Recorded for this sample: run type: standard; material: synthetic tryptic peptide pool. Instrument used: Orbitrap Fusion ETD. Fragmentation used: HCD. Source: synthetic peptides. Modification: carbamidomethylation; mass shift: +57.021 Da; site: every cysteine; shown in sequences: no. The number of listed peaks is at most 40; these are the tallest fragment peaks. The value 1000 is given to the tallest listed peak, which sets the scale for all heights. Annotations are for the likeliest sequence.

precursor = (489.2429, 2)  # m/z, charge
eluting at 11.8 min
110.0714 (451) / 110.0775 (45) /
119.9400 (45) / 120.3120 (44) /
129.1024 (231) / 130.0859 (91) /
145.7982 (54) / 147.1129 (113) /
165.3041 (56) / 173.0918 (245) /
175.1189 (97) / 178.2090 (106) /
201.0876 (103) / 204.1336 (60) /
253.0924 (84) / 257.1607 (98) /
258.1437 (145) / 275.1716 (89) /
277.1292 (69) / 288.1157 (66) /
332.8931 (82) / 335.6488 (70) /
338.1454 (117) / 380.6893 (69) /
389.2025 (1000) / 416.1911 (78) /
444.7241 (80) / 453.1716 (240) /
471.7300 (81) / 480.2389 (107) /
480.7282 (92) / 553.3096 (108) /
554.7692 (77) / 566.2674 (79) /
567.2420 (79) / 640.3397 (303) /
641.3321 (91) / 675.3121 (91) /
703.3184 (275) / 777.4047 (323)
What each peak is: y1 +K (147.11), y2 +Q (275.17), y5 +DLH (640.34), y6 +H (777.40), y6++ (389.20), b2 +AE (201.09), b3 +H (338.15), b4 +D (453.17), b5 +L (566.27), b6 +H (703.32), b7++ +Q (416.19), y1-H2O (129.10), y1-NH3 (130.09), y2-H2O (257.16), y2-NH3 (258.14), y6-NH3++ (380.69), y7-H2O++ (444.72), a2 (173.09), a6 (675.31), precursor-H2O++ (480.24), precursor-NH3++ (480.73), int(HD) (253.09), Imm-H (110.07), y5 M+1 (641.33)
Candidate: AEHDLHQK
Probability: 0.99
Other contenders: -
Modified residues: none; Formula: C41H64N14O14; Explained intensity: 80%; Order not shown by the fragments: A1-E2